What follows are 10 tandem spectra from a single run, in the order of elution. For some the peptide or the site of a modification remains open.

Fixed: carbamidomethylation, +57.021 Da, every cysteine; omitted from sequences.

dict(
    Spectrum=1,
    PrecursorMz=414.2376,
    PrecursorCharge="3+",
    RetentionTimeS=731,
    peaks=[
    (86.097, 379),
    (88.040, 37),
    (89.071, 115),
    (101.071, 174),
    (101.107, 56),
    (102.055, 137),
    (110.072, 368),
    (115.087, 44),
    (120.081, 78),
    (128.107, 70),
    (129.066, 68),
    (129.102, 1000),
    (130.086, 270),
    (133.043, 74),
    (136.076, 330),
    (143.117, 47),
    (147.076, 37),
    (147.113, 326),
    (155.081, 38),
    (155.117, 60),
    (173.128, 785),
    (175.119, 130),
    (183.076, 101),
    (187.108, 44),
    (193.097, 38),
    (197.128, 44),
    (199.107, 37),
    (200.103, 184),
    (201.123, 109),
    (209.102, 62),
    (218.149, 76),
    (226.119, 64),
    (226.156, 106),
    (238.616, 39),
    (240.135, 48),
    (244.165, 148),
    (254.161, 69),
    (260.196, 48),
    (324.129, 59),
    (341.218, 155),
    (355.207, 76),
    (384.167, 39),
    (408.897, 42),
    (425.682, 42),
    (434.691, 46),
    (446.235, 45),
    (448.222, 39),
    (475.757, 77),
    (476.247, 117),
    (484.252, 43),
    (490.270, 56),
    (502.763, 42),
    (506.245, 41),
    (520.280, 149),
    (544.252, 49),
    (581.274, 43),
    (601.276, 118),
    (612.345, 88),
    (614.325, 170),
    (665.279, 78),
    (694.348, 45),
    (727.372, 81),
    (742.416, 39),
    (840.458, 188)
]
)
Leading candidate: unassigned
Precursor neutral mass: 1239.691 Da

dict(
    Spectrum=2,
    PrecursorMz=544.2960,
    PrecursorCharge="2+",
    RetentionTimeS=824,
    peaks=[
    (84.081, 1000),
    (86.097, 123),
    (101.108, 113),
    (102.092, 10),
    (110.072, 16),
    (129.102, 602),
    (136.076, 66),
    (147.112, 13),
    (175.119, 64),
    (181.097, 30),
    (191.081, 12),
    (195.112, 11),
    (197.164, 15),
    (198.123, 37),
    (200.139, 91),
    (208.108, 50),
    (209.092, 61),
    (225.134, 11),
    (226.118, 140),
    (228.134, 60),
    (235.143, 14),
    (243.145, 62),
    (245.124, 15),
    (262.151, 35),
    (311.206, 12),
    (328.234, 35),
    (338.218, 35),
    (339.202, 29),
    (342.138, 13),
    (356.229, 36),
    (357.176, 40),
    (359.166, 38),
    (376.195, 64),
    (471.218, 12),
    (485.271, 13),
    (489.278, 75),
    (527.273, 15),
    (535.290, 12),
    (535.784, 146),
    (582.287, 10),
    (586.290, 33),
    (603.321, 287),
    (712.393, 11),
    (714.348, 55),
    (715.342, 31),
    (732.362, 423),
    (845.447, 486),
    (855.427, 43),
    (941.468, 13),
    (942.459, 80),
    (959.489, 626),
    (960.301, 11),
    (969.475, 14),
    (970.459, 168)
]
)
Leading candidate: KNLNENLDK
Posterior probability: 0.45
Lower-ranked matches: KNLENNLDK - 0.15
These differ by one swap of neighbours.
Precursor neutral mass: 1086.577 Da
Assignments under the best match: 147.112 = y1 | 732.362 = y6 | 845.447 = y7 | 959.489 = y8 | 243.145 = b2 | 356.229 = b3 | 357.176 = b6 2+ | 941.468 = b8 | 129.102 = y1-H2O | 714.348 = y6-H2O | 942.459 = y8-NH3 | 225.134 = b2-H2O | 226.118 = b2-NH3 | 338.218 = b3-H2O | 339.202 = b3-NH3 | 582.287 = b5-NH3 | 101.108 = a1 | 328.234 = a3 | 535.290 = p-H2O 2+ | 535.784 = p-NH3 2+ | 200.139 = internal-NL-CO | 228.134 = internal-NL | 471.218 = internal-NLNE | 84.081 = immonium K-NH3 | 86.097 = immonium L/I

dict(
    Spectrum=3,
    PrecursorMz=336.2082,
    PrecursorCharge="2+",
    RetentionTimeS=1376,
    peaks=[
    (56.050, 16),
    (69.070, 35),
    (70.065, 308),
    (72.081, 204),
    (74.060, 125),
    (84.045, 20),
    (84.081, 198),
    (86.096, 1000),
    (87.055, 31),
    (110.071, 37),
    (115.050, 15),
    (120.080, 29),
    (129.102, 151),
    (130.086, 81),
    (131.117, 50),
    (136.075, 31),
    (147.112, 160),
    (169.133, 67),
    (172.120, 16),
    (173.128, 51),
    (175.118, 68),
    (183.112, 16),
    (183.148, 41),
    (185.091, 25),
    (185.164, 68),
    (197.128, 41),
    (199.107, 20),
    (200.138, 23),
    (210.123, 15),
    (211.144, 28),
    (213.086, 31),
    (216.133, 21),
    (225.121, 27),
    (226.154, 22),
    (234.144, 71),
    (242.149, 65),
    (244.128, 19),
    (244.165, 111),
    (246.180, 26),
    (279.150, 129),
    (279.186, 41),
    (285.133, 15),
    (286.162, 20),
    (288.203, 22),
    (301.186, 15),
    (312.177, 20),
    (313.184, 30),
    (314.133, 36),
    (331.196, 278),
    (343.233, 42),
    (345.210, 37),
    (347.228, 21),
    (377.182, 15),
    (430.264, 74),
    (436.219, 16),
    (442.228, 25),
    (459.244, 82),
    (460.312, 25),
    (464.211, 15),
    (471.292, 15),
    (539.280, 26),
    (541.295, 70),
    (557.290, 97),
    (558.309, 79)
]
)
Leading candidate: GGPLLSK
Posterior probability: 0.70
Lower-ranked matches: GGPILSK - 0.10
Mass alone cannot separate the I and L versions.
Precursor neutral mass: 670.402 Da
Assignments under the best match: 147.112 = y1 | 234.144 = y2 | 347.228 = y3 | 460.312 = y4 | 279.186 = y5 2+ | 115.050 = b2 | 129.102 = y1-H2O | 130.086 = y1-NH3 | 216.133 = y2-H2O | 87.055 = a2 | 70.065 = immonium P | 84.081 = immonium K-NH3 | 86.096 = immonium L/I

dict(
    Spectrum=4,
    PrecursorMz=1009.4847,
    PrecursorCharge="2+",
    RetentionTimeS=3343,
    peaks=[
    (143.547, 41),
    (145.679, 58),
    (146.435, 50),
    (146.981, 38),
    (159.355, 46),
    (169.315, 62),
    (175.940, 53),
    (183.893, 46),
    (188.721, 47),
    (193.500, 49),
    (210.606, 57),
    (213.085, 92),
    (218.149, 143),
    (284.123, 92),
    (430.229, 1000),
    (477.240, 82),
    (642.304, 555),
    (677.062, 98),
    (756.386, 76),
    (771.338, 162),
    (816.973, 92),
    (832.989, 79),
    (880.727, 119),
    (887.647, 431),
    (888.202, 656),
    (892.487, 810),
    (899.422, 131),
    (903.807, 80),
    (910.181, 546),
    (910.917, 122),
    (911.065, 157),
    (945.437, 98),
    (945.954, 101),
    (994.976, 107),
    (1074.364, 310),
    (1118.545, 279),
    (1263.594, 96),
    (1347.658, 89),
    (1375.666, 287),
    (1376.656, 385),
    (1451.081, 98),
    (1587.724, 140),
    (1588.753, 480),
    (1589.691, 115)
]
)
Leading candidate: KPEDWDKPEHIPDPDAK selected as M+1
Posterior probability: 0.45
Precursor neutral mass: 2016.955 Da (M+1 peak)
Assignments: 218.149 = y2 | 430.229 = y4 | 642.304 = y6 | 1118.545 = y10 | 771.338 = b6 | 899.422 = b7 | 1375.666 = b11 | 1587.724 = b13 | 1347.658 = a11 | 284.123 = internal-PDA

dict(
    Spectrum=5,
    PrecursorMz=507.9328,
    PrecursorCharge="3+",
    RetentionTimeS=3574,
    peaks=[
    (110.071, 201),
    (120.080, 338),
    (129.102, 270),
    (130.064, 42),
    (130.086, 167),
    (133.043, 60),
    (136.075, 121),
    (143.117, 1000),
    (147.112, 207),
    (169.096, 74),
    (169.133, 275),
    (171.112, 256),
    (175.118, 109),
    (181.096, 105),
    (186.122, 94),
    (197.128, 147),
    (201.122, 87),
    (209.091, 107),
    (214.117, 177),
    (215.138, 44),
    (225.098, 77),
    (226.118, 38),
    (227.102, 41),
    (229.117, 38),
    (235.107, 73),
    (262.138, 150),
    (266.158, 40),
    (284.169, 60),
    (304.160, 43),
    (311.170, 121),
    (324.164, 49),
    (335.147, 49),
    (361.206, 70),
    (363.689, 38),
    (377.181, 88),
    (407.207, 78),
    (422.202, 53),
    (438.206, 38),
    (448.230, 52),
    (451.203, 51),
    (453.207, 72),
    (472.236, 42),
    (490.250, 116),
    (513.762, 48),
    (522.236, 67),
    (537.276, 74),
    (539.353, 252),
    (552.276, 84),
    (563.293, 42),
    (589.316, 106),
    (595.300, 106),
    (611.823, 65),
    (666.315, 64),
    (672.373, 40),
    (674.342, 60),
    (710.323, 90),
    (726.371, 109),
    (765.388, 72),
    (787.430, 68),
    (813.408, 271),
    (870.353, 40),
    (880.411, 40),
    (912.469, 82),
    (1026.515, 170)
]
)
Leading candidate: not identified
Precursor neutral mass: 1520.777 Da

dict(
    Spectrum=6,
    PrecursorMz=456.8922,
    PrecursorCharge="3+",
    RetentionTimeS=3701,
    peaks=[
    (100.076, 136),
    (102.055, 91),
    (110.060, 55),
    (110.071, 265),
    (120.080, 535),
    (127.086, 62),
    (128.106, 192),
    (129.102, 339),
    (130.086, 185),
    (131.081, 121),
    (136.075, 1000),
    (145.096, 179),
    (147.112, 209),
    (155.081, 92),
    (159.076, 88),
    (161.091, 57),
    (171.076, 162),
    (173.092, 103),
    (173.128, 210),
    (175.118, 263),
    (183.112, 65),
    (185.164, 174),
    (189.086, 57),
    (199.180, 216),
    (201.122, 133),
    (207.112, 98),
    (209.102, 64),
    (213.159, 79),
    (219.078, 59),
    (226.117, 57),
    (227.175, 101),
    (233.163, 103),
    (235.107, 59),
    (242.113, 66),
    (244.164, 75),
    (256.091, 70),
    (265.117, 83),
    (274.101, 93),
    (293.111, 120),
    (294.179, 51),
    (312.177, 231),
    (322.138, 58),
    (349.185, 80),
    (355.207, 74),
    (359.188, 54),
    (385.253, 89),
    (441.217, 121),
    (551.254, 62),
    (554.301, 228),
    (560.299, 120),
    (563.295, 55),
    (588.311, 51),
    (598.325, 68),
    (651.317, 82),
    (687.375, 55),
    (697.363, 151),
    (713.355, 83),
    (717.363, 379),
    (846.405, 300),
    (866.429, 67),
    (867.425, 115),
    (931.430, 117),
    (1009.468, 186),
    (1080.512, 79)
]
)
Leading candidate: unassigned
Precursor neutral mass: 1367.655 Da

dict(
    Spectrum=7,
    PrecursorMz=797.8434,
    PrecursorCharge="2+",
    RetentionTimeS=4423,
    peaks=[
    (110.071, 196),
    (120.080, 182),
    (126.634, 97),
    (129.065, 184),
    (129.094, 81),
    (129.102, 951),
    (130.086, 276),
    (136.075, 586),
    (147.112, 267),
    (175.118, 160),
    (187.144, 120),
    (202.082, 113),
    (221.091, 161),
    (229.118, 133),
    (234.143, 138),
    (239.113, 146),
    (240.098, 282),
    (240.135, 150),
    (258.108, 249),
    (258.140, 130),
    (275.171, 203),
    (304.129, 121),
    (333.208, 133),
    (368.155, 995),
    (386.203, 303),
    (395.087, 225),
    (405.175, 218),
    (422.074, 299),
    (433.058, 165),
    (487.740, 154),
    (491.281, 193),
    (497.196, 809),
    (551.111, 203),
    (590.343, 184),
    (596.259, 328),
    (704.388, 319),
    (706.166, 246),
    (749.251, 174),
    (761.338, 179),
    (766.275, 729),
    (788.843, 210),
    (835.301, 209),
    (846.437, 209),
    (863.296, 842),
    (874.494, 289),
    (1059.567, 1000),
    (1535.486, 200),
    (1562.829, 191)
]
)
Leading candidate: not identified
Precursor neutral mass: 1593.672 Da

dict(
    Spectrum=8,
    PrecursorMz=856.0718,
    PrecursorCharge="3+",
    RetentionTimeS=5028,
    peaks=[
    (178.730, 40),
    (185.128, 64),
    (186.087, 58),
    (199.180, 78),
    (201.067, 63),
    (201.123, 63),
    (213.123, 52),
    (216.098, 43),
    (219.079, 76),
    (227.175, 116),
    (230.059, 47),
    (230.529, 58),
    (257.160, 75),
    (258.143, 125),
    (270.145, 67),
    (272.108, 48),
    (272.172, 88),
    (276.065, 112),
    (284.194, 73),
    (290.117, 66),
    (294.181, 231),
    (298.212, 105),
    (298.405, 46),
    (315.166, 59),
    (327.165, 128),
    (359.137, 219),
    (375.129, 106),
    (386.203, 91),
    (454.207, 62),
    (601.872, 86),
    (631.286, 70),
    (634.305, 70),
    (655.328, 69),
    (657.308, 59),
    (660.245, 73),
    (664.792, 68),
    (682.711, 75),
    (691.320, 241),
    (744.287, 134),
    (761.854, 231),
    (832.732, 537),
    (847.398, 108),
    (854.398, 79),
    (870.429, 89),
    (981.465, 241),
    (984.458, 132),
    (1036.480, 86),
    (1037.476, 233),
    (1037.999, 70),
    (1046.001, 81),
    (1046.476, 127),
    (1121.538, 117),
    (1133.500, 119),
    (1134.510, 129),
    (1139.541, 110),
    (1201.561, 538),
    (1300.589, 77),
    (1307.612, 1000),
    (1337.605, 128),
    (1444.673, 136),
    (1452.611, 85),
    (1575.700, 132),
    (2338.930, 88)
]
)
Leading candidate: none found
Precursor neutral mass: 2565.194 Da

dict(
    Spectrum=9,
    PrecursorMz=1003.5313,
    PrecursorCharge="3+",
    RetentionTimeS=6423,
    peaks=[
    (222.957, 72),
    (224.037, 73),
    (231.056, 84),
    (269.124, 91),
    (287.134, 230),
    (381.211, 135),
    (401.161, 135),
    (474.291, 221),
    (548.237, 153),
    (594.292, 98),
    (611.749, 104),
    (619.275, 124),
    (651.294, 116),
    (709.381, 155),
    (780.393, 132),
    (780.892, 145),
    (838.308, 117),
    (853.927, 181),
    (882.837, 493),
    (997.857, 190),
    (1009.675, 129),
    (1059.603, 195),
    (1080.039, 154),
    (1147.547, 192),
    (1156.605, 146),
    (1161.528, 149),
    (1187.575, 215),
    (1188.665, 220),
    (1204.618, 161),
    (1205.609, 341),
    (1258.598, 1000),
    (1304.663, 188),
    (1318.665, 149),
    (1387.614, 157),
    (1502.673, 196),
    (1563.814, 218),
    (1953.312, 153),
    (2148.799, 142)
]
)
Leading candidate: no confident match
Precursor neutral mass: 3007.572 Da

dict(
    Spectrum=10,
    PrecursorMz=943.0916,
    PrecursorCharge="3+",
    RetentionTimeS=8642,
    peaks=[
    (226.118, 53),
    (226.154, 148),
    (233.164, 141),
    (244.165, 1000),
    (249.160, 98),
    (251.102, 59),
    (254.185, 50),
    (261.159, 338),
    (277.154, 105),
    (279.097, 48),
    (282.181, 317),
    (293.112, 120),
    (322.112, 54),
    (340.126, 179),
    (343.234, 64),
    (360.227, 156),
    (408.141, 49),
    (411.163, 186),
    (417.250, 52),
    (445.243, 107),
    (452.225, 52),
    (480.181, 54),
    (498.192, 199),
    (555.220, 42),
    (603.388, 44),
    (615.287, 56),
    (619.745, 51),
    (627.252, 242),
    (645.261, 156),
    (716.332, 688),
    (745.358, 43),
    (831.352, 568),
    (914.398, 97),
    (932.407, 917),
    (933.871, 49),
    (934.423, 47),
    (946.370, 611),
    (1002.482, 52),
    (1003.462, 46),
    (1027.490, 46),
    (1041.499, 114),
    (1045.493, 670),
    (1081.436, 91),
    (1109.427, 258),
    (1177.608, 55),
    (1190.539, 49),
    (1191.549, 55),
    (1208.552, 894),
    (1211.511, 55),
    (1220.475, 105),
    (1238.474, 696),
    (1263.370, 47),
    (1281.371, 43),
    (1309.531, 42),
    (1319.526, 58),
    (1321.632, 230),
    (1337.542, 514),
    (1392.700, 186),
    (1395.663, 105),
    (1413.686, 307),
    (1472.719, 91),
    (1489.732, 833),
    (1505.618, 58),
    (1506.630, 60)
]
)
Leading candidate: unidentified
Precursor neutral mass: 2826.253 Da

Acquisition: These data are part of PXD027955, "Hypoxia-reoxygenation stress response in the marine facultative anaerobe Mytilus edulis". The sample was taken from Mytilus edulis. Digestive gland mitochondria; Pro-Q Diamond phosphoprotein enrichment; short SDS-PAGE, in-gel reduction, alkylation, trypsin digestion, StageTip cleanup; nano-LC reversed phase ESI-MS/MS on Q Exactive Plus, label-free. Sample details: material: digestive gland mitochondria; extract: phosphoprotein enrichment; treatment: normoxic control. The proteins were cleaved with trypsin.